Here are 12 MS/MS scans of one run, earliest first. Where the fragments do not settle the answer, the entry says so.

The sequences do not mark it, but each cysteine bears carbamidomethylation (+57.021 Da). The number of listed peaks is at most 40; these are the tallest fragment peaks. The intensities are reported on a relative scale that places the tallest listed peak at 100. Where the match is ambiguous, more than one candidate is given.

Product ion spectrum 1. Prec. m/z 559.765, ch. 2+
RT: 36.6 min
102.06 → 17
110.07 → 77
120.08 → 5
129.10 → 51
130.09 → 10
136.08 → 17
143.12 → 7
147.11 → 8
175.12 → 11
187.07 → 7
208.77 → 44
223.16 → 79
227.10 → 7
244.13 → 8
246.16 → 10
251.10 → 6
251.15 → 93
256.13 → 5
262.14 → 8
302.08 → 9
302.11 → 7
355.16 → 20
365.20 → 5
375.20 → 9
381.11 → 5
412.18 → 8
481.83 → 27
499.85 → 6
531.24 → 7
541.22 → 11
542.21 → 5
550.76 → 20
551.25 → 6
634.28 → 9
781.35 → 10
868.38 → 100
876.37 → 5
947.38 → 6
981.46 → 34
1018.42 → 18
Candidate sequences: {"HLSFSGDEAR": "99%"}
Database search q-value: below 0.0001
Residues whose order the peaks leave open: S5-D7
Annotation:
102.06 → 17 (E immonium)
110.07 → 77 (H immonium)
120.08 → 5 (F immonium)
129.10 → 51 (?)
130.09 → 10 (?)
136.08 → 17 (?)
143.12 → 7 (?)
147.11 → 8 (?)
175.12 → 11 (y1)
187.07 → 7 (?)
208.77 → 44 (?)
223.16 → 79 (a2)
227.10 → 7 (?)
244.13 → 8 (?)
246.16 → 10 (y2)
251.10 → 6 (?)
251.15 → 93 (b2)
256.13 → 5 (?)
262.14 → 8 (?)
302.08 → 9 (?)
302.11 → 7 (?)
355.16 → 20 (?)
365.20 → 5 (?)
375.20 → 9 (y3)
381.11 → 5 (?)
412.18 → 8 (?)
481.83 → 27 (?)
499.85 → 6 (?)
531.24 → 7 (?)
541.22 → 11 (?)
542.21 → 5 (?)
550.76 → 20 (p-H2O++)
551.25 → 6 (p-NH3++)
634.28 → 9 (y6)
781.35 → 10 (y7)
868.38 → 100 (y8)
876.37 → 5 (?)
947.38 → 6 (?)
981.46 → 34 (y9)
1018.42 → 18 (?)

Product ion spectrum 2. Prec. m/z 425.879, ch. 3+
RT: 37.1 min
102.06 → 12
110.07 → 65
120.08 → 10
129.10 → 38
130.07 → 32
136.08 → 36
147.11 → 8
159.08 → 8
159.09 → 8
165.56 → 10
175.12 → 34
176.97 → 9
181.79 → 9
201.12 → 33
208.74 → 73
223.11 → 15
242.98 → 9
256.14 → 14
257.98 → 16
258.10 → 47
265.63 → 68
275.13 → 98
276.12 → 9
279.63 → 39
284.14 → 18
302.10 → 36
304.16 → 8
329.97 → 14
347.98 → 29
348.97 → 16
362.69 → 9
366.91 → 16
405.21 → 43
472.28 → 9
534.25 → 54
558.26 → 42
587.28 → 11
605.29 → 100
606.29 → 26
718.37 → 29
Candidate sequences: {"HHPWLAETER": "99%"}
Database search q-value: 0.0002
Residues whose order the peaks leave open: P3-W4
Annotation:
102.06 → 12 (E immonium)
110.07 → 65 (H immonium)
120.08 → 10 (?)
129.10 → 38 (?)
130.07 → 32 (?)
136.08 → 36 (?)
147.11 → 8 (?)
159.08 → 8 (?)
159.09 → 8 (W immonium)
165.56 → 10 (?)
175.12 → 34 (y1)
176.97 → 9 (?)
181.79 → 9 (?)
201.12 → 33 (?)
208.74 → 73 (?)
223.11 → 15 (?)
242.98 → 9 (?)
256.14 → 14 (int. PW-CO)
257.98 → 16 (?)
258.10 → 47 (?)
265.63 → 68 (?)
275.13 → 98 (b2)
276.12 → 9 (?)
279.63 → 39 (b4++)
284.14 → 18 (int. PW)
302.10 → 36 (?)
304.16 → 8 (y2)
329.97 → 14 (?)
347.98 → 29 (?)
348.97 → 16 (?)
362.69 → 9 (b6-H2O++)
366.91 → 16 (?)
405.21 → 43 (y3)
472.28 → 9 (?)
534.25 → 54 (y4)
558.26 → 42 (b4)
587.28 → 11 (y5-H2O)
605.29 → 100 (y5)
606.29 → 26 (?)
718.37 → 29 (y6)

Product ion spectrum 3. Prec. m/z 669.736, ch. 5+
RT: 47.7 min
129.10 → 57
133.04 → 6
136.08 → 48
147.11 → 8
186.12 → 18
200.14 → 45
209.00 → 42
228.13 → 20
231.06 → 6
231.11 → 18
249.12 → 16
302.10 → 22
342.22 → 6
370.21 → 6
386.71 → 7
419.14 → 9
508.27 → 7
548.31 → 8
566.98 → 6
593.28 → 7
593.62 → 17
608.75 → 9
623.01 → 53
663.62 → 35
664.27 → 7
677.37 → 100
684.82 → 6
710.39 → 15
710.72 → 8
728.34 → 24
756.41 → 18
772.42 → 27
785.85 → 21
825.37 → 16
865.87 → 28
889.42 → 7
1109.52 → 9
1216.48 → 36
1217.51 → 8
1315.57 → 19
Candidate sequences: {"VKNVADDDDDEVYGLGKPQKEEKPVDAATAK": "60%"}
Annotation:
129.10 → 57 (y1-H2O)
133.04 → 6 (?)
136.08 → 48 (Y immonium)
147.11 → 8 (y1)
186.12 → 18 (int. GK)
200.14 → 45 (y2-H2O)
209.00 → 42 (?)
228.13 → 20 (int. GLG)
231.06 → 6 (int. DD)
231.11 → 18 (?)
249.12 → 16 (?)
302.10 → 22 (int. ADD)
342.22 → 6 (b3)
370.21 → 6 (?)
386.71 → 7 (y8++)
419.14 → 9 (?)
508.27 → 7 (?)
548.31 → 8 (?)
566.98 → 6 (?)
593.28 → 7 (?)
593.62 → 17 (?)
608.75 → 9 (b11++)
623.01 → 53 (y18+++)
663.62 → 35 (?)
664.27 → 7 (?)
677.37 → 100 (y19+++)
684.82 → 6 (?)
710.39 → 15 (y20+++)
710.72 → 8 (?)
728.34 → 24 (?)
756.41 → 18 (y14++)
772.42 → 27 (y8)
785.85 → 21 (?)
825.37 → 16 (?)
865.87 → 28 (?)
889.42 → 7 (?)
1109.52 → 9 (?)
1216.48 → 36 (b11)
1217.51 → 8 (?)
1315.57 → 19 (b12)

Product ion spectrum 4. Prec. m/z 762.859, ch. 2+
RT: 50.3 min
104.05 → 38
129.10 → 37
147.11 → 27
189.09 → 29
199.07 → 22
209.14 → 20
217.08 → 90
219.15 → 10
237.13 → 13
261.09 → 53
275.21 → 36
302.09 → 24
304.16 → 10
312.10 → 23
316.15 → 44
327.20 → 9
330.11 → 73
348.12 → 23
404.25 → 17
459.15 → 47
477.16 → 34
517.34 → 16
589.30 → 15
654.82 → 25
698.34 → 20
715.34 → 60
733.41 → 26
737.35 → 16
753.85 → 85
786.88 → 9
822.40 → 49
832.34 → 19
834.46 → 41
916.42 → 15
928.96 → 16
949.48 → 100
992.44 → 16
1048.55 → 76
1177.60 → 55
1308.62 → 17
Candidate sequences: {"ESMEVDTSELEKK": "99%"}
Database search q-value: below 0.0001
Residues whose order the peaks leave open: S8-E9
Annotation:
104.05 → 38 (M immonium)
129.10 → 37 (y1-H2O)
147.11 → 27 (y1)
189.09 → 29 (a2)
199.07 → 22 (b2-H2O)
209.14 → 20 (?)
217.08 → 90 (b2)
219.15 → 10 (?)
237.13 → 13 (?)
261.09 → 53 (int. ME)
275.21 → 36 (y2)
302.09 → 24 (?)
304.16 → 10 (?)
312.10 → 23 (?)
316.15 → 44 (int. VDT)
327.20 → 9 (?)
330.11 → 73 (b3-H2O)
348.12 → 23 (b3)
404.25 → 17 (y3)
459.15 → 47 (b4-H2O)
477.16 → 34 (b4)
517.34 → 16 (y4)
589.30 → 15 (y10++)
654.82 → 25 (y11++)
698.34 → 20 (y12++)
715.34 → 60 (?)
733.41 → 26 (y6)
737.35 → 16 (?)
753.85 → 85 (p-H2O++)
786.88 → 9 (?)
822.40 → 49 (?)
832.34 → 19 (?)
834.46 → 41 (y7)
916.42 → 15 (?)
928.96 → 16 (?)
949.48 → 100 (y8)
992.44 → 16 (?)
1048.55 → 76 (y9)
1177.60 → 55 (y10)
1308.62 → 17 (y11)

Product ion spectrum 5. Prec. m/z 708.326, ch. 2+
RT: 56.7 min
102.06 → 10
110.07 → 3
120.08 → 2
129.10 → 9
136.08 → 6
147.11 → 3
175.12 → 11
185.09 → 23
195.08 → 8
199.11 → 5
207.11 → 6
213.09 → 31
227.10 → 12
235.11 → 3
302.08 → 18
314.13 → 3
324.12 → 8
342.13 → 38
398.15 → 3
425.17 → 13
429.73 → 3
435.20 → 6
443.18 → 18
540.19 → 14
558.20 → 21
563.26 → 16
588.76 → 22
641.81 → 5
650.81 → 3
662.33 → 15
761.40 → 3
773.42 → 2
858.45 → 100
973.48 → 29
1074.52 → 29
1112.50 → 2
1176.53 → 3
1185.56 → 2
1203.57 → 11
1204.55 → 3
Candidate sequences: {"DPETDPVVQMER": "99%"}
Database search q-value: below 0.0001
Residues whose order the peaks leave open: none
Annotation:
102.06 → 10 (E immonium)
110.07 → 3 (?)
120.08 → 2 (?)
129.10 → 9 (?)
136.08 → 6 (?)
147.11 → 3 (?)
175.12 → 11 (y1)
185.09 → 23 (a2)
195.08 → 8 (b2-H2O)
199.11 → 5 (int. PE-CO)
207.11 → 6 (?)
213.09 → 31 (b2)
227.10 → 12 (int. PE)
235.11 → 3 (?)
302.08 → 18 (?)
314.13 → 3 (a3)
324.12 → 8 (b3-H2O)
342.13 → 38 (b3)
398.15 → 3 (?)
425.17 → 13 (b4-H2O)
429.73 → 3 (y7++)
435.20 → 6 (y3)
443.18 → 18 (b4)
540.19 → 14 (b5-H2O)
558.20 → 21 (b5)
563.26 → 16 (y4)
588.76 → 22 (?)
641.81 → 5 (y11-H2O++)
650.81 → 3 (y11++)
662.33 → 15 (y5)
761.40 → 3 (y6)
773.42 → 2 (?)
858.45 → 100 (y7)
973.48 → 29 (y8)
1074.52 → 29 (y9)
1112.50 → 2 (b10)
1176.53 → 3 (?)
1185.56 → 2 (y10-H2O)
1203.57 → 11 (y10)
1204.55 → 3 (?)

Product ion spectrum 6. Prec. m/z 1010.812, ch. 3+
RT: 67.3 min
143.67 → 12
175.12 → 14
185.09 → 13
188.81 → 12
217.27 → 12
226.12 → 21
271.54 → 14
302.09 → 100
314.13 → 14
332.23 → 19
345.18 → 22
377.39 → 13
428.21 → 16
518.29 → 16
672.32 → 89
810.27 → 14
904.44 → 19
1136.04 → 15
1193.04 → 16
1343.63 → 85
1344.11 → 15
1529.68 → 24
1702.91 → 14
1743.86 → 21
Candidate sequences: {"GSVTTEANGEQNVTLGEPNLDADAEADKGK": "60%"}
Annotation:
143.67 → 12 (?)
175.12 → 14 (?)
185.09 → 13 (?)
188.81 → 12 (?)
217.27 → 12 (?)
226.12 → 21 (b3-H2O)
271.54 → 14 (?)
302.09 → 100 (?)
314.13 → 14 (?)
332.23 → 19 (y3)
345.18 → 22 (b4)
377.39 → 13 (?)
428.21 → 16 (b5-H2O)
518.29 → 16 (y5)
672.32 → 89 (y13++)
810.27 → 14 (?)
904.44 → 19 (y9)
1136.04 → 15 (y22++)
1193.04 → 16 (?)
1343.63 → 85 (y13)
1344.11 → 15 (?)
1529.68 → 24 (?)
1702.91 → 14 (?)
1743.86 → 21 (y17)

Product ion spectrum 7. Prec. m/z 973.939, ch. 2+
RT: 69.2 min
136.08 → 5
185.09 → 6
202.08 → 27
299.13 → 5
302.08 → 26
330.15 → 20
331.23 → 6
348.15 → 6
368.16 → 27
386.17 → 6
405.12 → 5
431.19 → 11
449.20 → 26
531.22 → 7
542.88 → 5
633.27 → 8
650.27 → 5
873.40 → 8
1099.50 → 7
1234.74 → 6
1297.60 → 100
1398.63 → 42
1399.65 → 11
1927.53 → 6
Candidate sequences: {"SNPSYTPTSMEYEELAK": "90%"}
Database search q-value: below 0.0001
Residues whose order the peaks leave open: S1-N2, P7-T8, S9-E14, L15-K17
Annotation:
136.08 → 5 (Y immonium)
185.09 → 6 (int. PS)
202.08 → 27 (b2)
299.13 → 5 (b3)
302.08 → 26 (?)
330.15 → 20 (int. PSY-H2O)
331.23 → 6 (y3)
348.15 → 6 (int. PSY)
368.16 → 27 (b4-H2O)
386.17 → 6 (b4)
405.12 → 5 (?)
431.19 → 11 (?)
449.20 → 26 (int. PSYT)
531.22 → 7 (b5-H2O)
542.88 → 5 (?)
633.27 → 8 (?)
650.27 → 5 (b6)
873.40 → 8 (y15++)
1099.50 → 7 (y9)
1234.74 → 6 (?)
1297.60 → 100 (y11)
1398.63 → 42 (y12)
1399.65 → 11 (?)
1927.53 → 6 (?)

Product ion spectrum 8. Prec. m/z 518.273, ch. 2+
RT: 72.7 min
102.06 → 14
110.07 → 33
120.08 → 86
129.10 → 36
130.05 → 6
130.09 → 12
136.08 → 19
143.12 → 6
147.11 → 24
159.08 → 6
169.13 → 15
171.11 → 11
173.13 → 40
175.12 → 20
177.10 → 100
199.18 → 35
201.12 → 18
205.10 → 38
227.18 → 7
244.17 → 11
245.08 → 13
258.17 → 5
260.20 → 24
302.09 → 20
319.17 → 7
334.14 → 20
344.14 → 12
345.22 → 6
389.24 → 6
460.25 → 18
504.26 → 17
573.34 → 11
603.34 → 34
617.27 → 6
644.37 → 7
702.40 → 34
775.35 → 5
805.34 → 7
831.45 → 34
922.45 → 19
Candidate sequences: {"GFEVVDEIK": "99%"}
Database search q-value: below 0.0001
Residues whose order the peaks leave open: G1-F2
Annotation:
102.06 → 14 (E immonium)
110.07 → 33 (?)
120.08 → 86 (F immonium)
129.10 → 36 (y1-H2O)
130.05 → 6 (?)
130.09 → 12 (y1-NH3)
136.08 → 19 (?)
143.12 → 6 (?)
147.11 → 24 (y1)
159.08 → 6 (?)
169.13 → 15 (?)
171.11 → 11 (?)
173.13 → 40 (?)
175.12 → 20 (?)
177.10 → 100 (a2)
199.18 → 35 (?)
201.12 → 18 (?)
205.10 → 38 (b2)
227.18 → 7 (?)
244.17 → 11 (?)
245.08 → 13 (int. DE)
258.17 → 5 (?)
260.20 → 24 (y2)
302.09 → 20 (?)
319.17 → 7 (?)
334.14 → 20 (b3)
344.14 → 12 (int. VDE)
345.22 → 6 (?)
389.24 → 6 (y3)
460.25 → 18 (?)
504.26 → 17 (y4)
573.34 → 11 (?)
603.34 → 34 (y5)
617.27 → 6 (?)
644.37 → 7 (?)
702.40 → 34 (y6)
775.35 → 5 (?)
805.34 → 7 (?)
831.45 → 34 (y7)
922.45 → 19 (?)

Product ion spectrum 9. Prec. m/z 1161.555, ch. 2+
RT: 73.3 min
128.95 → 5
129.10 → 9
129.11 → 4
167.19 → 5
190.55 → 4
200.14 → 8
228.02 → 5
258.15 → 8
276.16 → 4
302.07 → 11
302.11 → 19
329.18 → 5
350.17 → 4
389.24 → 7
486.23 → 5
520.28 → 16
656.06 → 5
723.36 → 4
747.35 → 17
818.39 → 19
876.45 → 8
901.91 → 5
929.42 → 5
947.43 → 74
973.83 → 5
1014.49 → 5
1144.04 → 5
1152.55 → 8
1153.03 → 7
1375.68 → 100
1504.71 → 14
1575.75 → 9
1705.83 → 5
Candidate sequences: {"AKETSTEAEPSSEVLNEMIEK": "90%"}
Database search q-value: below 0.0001
Residues whose order the peaks leave open: A1-K2, T4-E7, P10-V14, L15-E17, E20-K21
Annotation:
128.95 → 5 (?)
129.10 → 9 (y1-H2O)
129.11 → 4 (?)
167.19 → 5 (?)
190.55 → 4 (?)
200.14 → 8 (b2)
228.02 → 5 (?)
258.15 → 8 (y2-H2O)
276.16 → 4 (y2)
302.07 → 11 (?)
302.11 → 19 (?)
329.18 → 5 (b3)
350.17 → 4 (?)
389.24 → 7 (y3)
486.23 → 5 (?)
520.28 → 16 (y4)
656.06 → 5 (?)
723.36 → 4 (?)
747.35 → 17 (b7)
818.39 → 19 (b8)
876.45 → 8 (y7)
901.91 → 5 (b17++)
929.42 → 5 (b9-H2O)
947.43 → 74 (b9)
973.83 → 5 (?)
1014.49 → 5 (?)
1144.04 → 5 (?)
1152.55 → 8 (p-H2O++)
1153.03 → 7 (p-NH3++)
1375.68 → 100 (y12)
1504.71 → 14 (y13)
1575.75 → 9 (y14)
1705.83 → 5 (?)

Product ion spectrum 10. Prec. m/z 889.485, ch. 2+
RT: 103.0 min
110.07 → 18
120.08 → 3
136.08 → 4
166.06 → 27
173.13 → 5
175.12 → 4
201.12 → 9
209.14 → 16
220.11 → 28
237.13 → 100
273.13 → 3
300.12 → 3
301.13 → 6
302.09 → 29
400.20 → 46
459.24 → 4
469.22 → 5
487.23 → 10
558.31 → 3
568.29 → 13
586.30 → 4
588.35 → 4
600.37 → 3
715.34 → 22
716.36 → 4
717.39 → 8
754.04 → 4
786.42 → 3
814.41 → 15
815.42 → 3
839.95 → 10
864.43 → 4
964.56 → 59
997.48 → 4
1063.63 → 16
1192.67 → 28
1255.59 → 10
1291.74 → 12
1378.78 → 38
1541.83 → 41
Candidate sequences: {"VHYSVEVPVFYLGLR": "99%"}
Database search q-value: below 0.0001
Protein match: L-cysteine desulfhydrase (LCD, Q9M1R1)
Residues whose order the peaks leave open: P8-L14
Annotation:
110.07 → 18 (H immonium)
120.08 → 3 (F immonium)
136.08 → 4 (Y immonium)
166.06 → 27 (?)
173.13 → 5 (?)
175.12 → 4 (y1)
201.12 → 9 (?)
209.14 → 16 (a2)
220.11 → 28 (?)
237.13 → 100 (b2)
273.13 → 3 (int. HY-CO)
300.12 → 3 (?)
301.13 → 6 (int. HY)
302.09 → 29 (?)
400.20 → 46 (b3)
459.24 → 4 (a4)
469.22 → 5 (b4-H2O)
487.23 → 10 (b4)
558.31 → 3 (a5)
568.29 → 13 (b5-H2O)
586.30 → 4 (b5)
588.35 → 4 (?)
600.37 → 3 (?)
715.34 → 22 (b6)
716.36 → 4 (?)
717.39 → 8 (?)
754.04 → 4 (?)
786.42 → 3 (?)
814.41 → 15 (b7)
815.42 → 3 (?)
839.95 → 10 (y14++)
864.43 → 4 (?)
964.56 → 59 (y8)
997.48 → 4 (?)
1063.63 → 16 (y9)
1192.67 → 28 (y10)
1255.59 → 10 (?)
1291.74 → 12 (y11)
1378.78 → 38 (y12)
1541.83 → 41 (y13)

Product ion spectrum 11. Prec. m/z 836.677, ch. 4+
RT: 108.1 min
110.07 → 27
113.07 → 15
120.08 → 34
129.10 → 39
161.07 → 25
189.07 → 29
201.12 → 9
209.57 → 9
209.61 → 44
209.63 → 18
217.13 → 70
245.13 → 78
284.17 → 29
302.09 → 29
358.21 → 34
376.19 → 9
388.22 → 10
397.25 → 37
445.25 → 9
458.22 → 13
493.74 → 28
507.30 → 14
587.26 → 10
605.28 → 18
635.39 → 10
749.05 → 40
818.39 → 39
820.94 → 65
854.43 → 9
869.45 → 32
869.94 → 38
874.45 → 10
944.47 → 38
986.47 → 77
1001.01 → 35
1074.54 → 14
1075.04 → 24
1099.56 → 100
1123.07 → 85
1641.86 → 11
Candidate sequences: {"GMEFKPQPAIPFISCPPEHIEEALLDIHK": "90%"}
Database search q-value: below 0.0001
Residues whose order the peaks leave open: G1-M2, E3-Q7, S14-C15, P16-D26, H28-K29
Annotation:
110.07 → 27 (H immonium)
113.07 → 15 (?)
120.08 → 34 (F immonium)
129.10 → 39 (y1-H2O)
161.07 → 25 (a2)
189.07 → 29 (b2)
201.12 → 9 (int. IS)
209.57 → 9 (?)
209.61 → 44 (?)
209.63 → 18 (?)
217.13 → 70 (int. PF-CO)
245.13 → 78 (int. PF)
284.17 → 29 (y2)
302.09 → 29 (?)
358.21 → 34 (int. IPF)
376.19 → 9 (?)
388.22 → 10 (?)
397.25 → 37 (y3)
445.25 → 9 (int. PFIS)
458.22 → 13 (b8++)
493.74 → 28 (b9++)
507.30 → 14 (?)
587.26 → 10 (?)
605.28 → 18 (?)
635.39 → 10 (?)
749.05 → 40 (y19+++)
818.39 → 39 (b7)
820.94 → 65 (y14++)
854.43 → 9 (?)
869.45 → 32 (?)
869.94 → 38 (?)
874.45 → 10 (?)
944.47 → 38 (y16++)
986.47 → 77 (b9)
1001.01 → 35 (y17++)
1074.54 → 14 (y18++)
1075.04 → 24 (y18++ isotope)
1099.56 → 100 (b10)
1123.07 → 85 (y19++)
1641.86 → 11 (?)

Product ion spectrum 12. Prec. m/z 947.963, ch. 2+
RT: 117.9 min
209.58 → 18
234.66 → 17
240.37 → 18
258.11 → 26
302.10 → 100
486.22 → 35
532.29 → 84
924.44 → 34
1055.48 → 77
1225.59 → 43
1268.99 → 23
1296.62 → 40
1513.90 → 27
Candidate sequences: {"AADLDIAGIMGMGFPPYR": "90%"}
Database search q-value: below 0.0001
Residues whose order the peaks leave open: A1-D3, L4-D5, G8-I9, G11-F14, P15-R18
Annotation:
209.58 → 18 (?)
234.66 → 17 (?)
240.37 → 18 (?)
258.11 → 26 (b3)
302.10 → 100 (?)
486.22 → 35 (b5)
532.29 → 84 (y4)
924.44 → 34 (y8)
1055.48 → 77 (y9)
1225.59 → 43 (y11)
1268.99 → 23 (?)
1296.62 → 40 (y12)
1513.90 → 27 (?)

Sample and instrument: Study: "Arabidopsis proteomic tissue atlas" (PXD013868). Organism of origin: Arabidopsis thaliana. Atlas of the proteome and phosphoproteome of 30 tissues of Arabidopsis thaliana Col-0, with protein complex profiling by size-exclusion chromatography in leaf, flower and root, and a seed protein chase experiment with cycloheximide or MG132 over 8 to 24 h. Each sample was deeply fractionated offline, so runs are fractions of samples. Protease for the digest: trypsin. Instrument: Q Exactive HF (fragmentation by HCD).